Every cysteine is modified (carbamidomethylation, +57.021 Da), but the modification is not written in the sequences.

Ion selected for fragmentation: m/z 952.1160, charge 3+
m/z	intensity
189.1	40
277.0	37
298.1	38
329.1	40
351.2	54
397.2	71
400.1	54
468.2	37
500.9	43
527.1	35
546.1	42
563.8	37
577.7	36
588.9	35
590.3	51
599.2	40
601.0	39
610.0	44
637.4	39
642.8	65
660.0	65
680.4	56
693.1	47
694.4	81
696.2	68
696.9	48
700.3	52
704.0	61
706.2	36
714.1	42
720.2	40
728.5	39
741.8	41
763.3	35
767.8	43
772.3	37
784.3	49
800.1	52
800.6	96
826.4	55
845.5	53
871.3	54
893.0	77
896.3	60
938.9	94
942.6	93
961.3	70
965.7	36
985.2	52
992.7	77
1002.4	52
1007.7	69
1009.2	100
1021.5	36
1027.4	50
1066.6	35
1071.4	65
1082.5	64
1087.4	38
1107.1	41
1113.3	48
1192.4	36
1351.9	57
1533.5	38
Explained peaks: y3 +FGK = 351.2, y9 = 961.3, y14(2+) = 767.8, y16(2+) +HA = 871.3, b6 = 546.1, b7 +F = 693.1, b10 +FIC = 1113.3, a2 = 189.1
Best candidate: DTGGSQFFICHAPQPHLDGVHTTFGK (highly likely, 90%)
PTMs: only the fixed ones
Matched intensity: 12%
Species: Trichodesmium erythraeum
Measured neutral mass: 2853.326 Da
Order taken from the database: D1-Q6, F8-C10, H11-A12, P13-L17, D18-T23, F24-K26

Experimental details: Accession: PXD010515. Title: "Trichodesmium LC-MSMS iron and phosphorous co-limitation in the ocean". Species of origin: Trichodesmium erythraeum IMS101. Trichodesmium erythraeum IMS101 was grown under replete, iron-limited, phosphorus-limited and Fe/P co-limited conditions. Cell lines had been selected under 380 or 750 ppm CO2 for about 7 years. The study compares label-free proteomes across nutrient and CO2 treatments with three biological replicates each. The sample: strain: IMS101. Digestion was done with trypsin. The spectra were recorded on Orbitrap Fusion. MS2 resolution: low (0.5 m/z tolerance).